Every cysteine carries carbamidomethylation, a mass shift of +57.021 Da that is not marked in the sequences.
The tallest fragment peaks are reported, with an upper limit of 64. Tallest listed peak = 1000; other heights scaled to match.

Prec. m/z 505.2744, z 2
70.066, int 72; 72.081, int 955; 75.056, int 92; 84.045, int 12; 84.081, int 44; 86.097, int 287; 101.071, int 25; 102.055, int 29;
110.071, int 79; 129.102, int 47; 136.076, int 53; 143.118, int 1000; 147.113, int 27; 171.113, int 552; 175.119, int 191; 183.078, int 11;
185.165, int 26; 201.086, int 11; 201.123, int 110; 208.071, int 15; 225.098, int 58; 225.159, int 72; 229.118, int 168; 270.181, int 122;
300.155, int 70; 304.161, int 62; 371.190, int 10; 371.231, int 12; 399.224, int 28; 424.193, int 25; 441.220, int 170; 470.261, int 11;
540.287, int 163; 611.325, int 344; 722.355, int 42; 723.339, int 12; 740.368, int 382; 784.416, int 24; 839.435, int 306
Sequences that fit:
* GIVEAVHER: near certain, 99%
Elemental formula: C43H72N14O14 | Monoisotopic mass: 1008.5352 Da | Bond coverage: 7 of 8 | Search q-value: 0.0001 | Protein: Small ribosomal subunit biogenesis GTPase RsgA (rsgA, Q8XDP1)
Matched peaks:
m/z 72.08: imm. V
m/z 84.05: imm. E-H2O
m/z 86.10: imm. L/I
m/z 102.06: imm. E
m/z 110.07: imm. H
m/z 143.12: a(2)
m/z 171.11: b(2)
m/z 175.12: y(1)
m/z 183.08: internal-EA-H2O
m/z 201.09: internal-EA
m/z 201.12: internal-VE-CO
m/z 229.12: internal-VE
m/z 270.18: b(3)
m/z 300.16: internal-VEA
m/z 304.16: y(2)
m/z 371.23: a(4)
m/z 399.22: b(4)
m/z 424.19: y(3)-NH3
m/z 441.22: y(3)
m/z 470.26: b(5)
m/z 540.29: y(4)
m/z 611.33: y(5)
m/z 722.36: y(6)-H2O
m/z 723.34: y(6)-NH3
m/z 740.37: y(6)
m/z 839.44: y(7)

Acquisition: Organism: Escherichia coli. Sample details: run type: fraction series; material: cells; pool: peptides of all growth temperatures (37°C and 42°C); extract: high pH reversed-phase peptide fraction. Cleavage enzyme: trypsin. The instrument used was Q Exactive.